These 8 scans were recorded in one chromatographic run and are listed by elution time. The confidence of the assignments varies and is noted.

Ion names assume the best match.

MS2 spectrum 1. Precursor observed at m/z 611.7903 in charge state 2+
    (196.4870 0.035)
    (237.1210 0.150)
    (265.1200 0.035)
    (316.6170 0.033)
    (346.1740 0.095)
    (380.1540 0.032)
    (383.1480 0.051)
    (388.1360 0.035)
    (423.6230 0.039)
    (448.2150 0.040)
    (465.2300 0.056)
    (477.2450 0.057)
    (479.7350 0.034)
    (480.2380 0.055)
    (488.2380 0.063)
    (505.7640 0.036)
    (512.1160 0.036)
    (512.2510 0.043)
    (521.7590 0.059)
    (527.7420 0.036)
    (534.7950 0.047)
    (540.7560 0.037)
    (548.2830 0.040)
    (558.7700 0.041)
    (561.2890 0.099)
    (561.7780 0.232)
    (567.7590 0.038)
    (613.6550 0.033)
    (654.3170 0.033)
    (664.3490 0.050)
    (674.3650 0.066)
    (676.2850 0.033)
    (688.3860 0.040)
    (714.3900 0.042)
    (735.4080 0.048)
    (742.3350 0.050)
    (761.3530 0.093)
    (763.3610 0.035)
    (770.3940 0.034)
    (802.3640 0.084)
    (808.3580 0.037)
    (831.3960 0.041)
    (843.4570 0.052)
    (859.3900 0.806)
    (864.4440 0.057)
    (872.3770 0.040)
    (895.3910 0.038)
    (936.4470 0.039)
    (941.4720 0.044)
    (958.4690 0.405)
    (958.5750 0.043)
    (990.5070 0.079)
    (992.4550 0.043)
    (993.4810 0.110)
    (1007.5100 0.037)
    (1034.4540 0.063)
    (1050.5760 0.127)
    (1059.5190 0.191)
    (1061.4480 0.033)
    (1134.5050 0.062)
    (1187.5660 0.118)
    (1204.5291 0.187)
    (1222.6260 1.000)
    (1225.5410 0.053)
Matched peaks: 859.3900 y(8), 958.4690 y(9), 1059.5190 y(10), 237.1210 a(2), 346.1740 b(3)-H2O, 802.3640 y(7), 512.2510 y(4)-H2O, 895.3910 b(9)-H2O, 265.1200 b(2), 479.7350 y(9)++, 676.2850 b(7)-NH3
Ranking: {"YTVGNSAYGYK": "highly likely, 90%"}
Mass error: -0.5 ppm
Explained intensity: 32%

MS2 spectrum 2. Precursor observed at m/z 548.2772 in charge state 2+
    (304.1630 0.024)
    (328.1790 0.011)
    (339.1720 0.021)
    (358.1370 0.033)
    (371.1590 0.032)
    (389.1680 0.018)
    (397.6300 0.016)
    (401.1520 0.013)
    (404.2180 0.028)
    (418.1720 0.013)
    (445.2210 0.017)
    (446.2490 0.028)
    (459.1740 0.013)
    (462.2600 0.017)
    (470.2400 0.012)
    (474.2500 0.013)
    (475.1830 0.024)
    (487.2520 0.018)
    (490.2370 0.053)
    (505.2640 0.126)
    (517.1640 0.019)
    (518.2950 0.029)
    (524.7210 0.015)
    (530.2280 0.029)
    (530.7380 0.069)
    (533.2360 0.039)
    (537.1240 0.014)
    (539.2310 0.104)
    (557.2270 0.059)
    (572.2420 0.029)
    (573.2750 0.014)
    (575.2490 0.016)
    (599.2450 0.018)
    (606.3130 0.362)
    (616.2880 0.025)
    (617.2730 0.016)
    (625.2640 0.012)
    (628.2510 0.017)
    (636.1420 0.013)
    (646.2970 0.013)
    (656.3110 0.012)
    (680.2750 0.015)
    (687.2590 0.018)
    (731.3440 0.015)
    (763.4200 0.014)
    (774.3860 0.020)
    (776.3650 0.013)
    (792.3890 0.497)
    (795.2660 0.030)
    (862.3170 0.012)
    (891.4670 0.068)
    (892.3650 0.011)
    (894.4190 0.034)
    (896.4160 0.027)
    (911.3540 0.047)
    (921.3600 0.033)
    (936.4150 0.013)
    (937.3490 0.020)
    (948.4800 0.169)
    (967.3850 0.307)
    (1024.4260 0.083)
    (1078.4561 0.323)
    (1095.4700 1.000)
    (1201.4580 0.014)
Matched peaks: 792.3890 y(7), 606.3130 y(6), 948.4800 y(9), 505.2640 y(5), 891.4670 y(8), 490.2370 b(4), 404.2180 y(4), 304.1630 b(3), 774.3860 y(7)-H2O, 487.2520 y(5)-H2O, 389.1680 internal-TTAD, 573.2750 b(5)-H2O
Ranking: {"FGVWTTADAK": "almost certain, 99%"}
Mass error: +0.2 ppm
Explained intensity: 33%

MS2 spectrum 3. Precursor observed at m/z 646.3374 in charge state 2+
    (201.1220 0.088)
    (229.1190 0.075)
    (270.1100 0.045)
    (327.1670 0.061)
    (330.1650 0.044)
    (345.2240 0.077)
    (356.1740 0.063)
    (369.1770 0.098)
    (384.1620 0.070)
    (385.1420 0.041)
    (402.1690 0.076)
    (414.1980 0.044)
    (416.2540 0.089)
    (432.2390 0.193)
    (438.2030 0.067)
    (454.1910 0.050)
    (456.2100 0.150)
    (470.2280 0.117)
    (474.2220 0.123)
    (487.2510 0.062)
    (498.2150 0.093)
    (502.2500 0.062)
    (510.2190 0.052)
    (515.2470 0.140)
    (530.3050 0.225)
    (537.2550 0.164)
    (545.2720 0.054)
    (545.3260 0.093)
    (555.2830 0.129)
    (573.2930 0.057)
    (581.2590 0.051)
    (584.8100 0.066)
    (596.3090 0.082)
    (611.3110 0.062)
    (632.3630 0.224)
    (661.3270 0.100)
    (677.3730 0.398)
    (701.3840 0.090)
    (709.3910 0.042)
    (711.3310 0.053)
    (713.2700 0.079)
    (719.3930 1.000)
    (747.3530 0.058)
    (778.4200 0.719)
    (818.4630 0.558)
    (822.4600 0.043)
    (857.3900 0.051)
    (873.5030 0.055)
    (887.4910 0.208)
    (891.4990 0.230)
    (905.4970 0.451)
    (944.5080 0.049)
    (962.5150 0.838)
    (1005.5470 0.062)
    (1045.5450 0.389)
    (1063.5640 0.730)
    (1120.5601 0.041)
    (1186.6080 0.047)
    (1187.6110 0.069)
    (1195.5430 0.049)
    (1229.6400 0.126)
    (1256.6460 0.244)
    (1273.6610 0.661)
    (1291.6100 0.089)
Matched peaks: 719.3930 y(7), 962.5150 y(10), 1063.5640 y(11), 818.4630 y(8), 905.4970 y(9), 1045.5450 y(11)-H2O, 632.3630 y(6), 887.4910 y(9)-H2O, 456.2100 b(5)-H2O, 555.2830 b(6)-H2O, 474.2220 b(5), 369.1770 b(4)-H2O, 545.3260 y(5), 701.3840 y(7)-H2O, 201.1220 a(2), 229.1190 b(2), 747.3530 b(8), 573.2930 b(6), 944.5080 y(10)-H2O, 330.1650 b(3)
Ranking: {"DLTGSVSSIDVAK": "almost certain, 99%"}
Mass error: -5.0 ppm
Explained intensity: 51%
Another precursor seems to contribute: ATDNLTFNAGLR/2 at m/z 646.83, with 345.2240 y(3), 515.2470 b(5), 530.3050 y(5), 677.3730 y(6), 778.4200 y(7), 1005.5470 y(9)

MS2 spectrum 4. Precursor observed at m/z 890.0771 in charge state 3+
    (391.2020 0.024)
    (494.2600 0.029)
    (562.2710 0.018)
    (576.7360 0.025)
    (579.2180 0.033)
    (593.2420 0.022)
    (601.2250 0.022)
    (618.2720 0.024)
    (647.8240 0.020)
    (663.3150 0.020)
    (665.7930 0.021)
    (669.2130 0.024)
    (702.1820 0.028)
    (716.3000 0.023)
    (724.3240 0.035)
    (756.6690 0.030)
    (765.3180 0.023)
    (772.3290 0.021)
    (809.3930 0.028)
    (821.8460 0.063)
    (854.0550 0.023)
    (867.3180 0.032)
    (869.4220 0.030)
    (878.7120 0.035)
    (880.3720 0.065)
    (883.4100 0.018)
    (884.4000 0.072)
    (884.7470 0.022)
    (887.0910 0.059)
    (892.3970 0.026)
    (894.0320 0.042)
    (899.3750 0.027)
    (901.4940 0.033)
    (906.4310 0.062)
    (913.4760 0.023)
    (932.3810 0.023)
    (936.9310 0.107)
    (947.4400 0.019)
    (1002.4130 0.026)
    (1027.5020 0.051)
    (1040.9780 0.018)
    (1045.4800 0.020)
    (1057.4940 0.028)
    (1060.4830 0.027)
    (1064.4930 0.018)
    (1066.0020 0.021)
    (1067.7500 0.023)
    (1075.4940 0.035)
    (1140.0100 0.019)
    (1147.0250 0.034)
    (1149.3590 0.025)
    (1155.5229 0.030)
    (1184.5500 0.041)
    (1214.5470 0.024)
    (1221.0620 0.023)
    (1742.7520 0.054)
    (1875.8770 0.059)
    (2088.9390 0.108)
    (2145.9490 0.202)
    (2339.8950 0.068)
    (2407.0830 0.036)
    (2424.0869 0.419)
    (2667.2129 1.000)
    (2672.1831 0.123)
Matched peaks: 2424.0869 y(21), 884.4000 precursor-NH3+++, 2407.0830 y(21)-NH3, 1147.0250 y(19)-NH3++, 1155.5229 y(19)++, 772.3290 b(14)++, 1045.4800 y(17)++
Ranking: {"IMGGYGTDDRYEANVNLNYFNNK": "about even, 60%", "another sequence or form": "about even, 40%"}

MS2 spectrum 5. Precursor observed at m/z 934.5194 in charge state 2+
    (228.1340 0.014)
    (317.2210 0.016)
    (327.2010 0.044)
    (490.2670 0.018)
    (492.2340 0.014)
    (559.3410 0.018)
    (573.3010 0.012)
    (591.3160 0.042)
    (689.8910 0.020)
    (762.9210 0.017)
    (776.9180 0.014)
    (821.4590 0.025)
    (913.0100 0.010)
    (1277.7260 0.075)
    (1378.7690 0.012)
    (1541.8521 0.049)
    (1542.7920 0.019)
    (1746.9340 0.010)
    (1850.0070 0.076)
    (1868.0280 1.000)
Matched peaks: 1868.0280 precursor, 1277.7260 y(12), 1541.8521 y(14), 327.2010 b(3), 591.3160 b(5), 689.8910 y(13)++, 490.2670 b(4), 559.3410 y(5), 762.9210 y(14)-NH3++, 317.2210 y(3), 228.1340 b(2), 1378.7690 y(13), 573.3010 b(5)-H2O
Ranking: {"NLVYTPNAHTVVIELGK": "highly likely, 90%"}
Mass error: +2.1 ppm
Explained intensity: 89%

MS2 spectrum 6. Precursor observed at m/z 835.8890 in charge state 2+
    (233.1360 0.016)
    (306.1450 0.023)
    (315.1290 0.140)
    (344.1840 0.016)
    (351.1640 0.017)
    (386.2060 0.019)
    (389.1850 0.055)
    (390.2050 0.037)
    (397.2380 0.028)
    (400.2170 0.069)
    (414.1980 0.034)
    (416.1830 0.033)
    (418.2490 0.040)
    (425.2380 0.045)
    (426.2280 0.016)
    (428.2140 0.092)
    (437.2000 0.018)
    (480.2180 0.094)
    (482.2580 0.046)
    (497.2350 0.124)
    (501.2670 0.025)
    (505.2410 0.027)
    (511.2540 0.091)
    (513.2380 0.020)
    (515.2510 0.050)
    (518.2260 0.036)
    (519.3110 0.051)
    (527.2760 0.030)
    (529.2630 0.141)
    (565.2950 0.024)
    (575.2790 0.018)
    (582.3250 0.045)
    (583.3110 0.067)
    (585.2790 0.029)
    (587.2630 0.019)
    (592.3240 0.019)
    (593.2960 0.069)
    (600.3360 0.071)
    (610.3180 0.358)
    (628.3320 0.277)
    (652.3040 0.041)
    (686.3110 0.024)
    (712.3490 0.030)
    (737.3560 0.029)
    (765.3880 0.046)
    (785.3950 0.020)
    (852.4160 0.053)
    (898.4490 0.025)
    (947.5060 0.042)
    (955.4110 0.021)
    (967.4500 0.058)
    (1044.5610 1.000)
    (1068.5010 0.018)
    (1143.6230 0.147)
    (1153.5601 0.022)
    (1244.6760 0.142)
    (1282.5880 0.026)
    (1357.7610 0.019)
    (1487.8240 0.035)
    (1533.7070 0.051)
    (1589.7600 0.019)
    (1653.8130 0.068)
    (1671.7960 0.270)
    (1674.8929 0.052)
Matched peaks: 967.4500 y(8), 389.1850 b(3), 852.4160 y(7), 765.3880 y(6), 652.3040 y(5), 390.2050 y(3), 518.2260 b(4), 505.2410 y(4), 1282.5880 y(11), 686.3110 b(6)-H2O, 1153.5601 y(10), 233.1360 a(2)
Ranking: {"M(ox)LQESVDSLFDNTR": "highly likely, 90%"}
Mass error: +1.0 ppm
Explained intensity: 9%
Another precursor seems to contribute: GQEITVPGEEITSAIK/2 at m/z 836.45, with 315.1290 b(3), 428.2140 b(4), 519.3110 y(5), 529.2630 b(5), 628.3320 b(6), 947.5060 y(9), 1044.5610 y(10), 1143.6230 y(11), 1244.6760 y(12), 1357.7610 y(13)

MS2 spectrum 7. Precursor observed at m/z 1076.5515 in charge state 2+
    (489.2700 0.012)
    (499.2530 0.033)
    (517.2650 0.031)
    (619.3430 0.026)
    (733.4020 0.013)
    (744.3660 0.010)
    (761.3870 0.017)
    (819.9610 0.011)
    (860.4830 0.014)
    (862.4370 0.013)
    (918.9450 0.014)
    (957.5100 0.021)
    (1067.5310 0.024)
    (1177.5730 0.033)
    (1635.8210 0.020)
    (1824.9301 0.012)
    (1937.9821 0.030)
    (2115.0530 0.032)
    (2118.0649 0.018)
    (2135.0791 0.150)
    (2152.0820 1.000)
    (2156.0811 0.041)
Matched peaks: 2152.0820 precursor, 499.2530 b(5)-H2O, 1177.5730 y(11), 517.2650 b(5), 1937.9821 y(18), 619.3430 y(6), 1067.5310 precursor-H2O++, 957.5100 b(9)-H2O, 1635.8210 y(15), 761.3870 b(7), 860.4830 y(8), 918.9450 y(17)++, 862.4370 b(8), 489.2700 a(5), 744.3660 b(7)-NH3
Ranking: {"LTTNSPFTIDDSQLNITGSK": "highly likely, 90%"}
Mass error: +8.8 ppm
Explained intensity: 82%

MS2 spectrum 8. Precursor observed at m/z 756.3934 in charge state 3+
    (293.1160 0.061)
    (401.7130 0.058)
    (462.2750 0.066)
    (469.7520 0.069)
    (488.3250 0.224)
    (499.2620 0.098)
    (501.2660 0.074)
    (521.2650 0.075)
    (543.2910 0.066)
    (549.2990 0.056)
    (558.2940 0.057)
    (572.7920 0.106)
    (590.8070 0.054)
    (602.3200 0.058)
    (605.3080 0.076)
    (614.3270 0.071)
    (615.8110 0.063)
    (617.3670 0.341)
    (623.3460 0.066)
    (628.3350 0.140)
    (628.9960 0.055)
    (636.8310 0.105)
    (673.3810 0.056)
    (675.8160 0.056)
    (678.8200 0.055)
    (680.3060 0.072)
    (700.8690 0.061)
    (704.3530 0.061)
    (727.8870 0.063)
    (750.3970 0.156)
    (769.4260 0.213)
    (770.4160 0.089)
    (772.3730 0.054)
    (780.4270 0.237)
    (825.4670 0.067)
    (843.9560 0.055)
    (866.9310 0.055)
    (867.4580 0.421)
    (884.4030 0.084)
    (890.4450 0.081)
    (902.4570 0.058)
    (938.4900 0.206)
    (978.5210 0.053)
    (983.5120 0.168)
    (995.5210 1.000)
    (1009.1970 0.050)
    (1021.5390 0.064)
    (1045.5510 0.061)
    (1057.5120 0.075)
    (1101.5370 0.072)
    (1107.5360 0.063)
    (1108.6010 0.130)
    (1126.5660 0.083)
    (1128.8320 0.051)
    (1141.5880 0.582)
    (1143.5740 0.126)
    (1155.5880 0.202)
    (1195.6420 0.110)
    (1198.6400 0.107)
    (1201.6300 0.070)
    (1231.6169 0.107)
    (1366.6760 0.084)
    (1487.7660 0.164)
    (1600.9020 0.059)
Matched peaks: 995.5210 y(9), 1141.5880 b(12)-H2O, 867.4580 y(7), 617.3670 y(5), 780.4270 y(6), 488.3250 y(4), 769.4260 b(8), 938.4900 y(8), 983.5120 b(10)-H2O, 1487.7660 b(16), 750.3970 precursor-H2O+++, 628.3350 b(13)-NH3++, 1108.6010 y(10), 1195.6420 y(11), 636.8310 b(13)++, 890.4450 b(18)++, 501.2660 b(10)++, 469.7520 y(8)++, 623.3460 b(7)-H2O, 293.1160 internal-YE, 700.8690 b(15)++
Ranking: {"VKVGDAAQMTASLGASYEVLTR": "highly likely, 90%"}
Mass error: -1.9 ppm
Explained intensity: 60%

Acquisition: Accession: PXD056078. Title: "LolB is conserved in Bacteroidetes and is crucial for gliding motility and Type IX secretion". Sample: Flavobacterium johnsoniae. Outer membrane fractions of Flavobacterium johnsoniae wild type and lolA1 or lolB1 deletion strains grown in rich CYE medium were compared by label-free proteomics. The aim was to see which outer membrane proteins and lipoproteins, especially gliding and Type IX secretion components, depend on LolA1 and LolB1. Enzymatic digestion was performed using trypsin. Spectra from timsTOF Pro.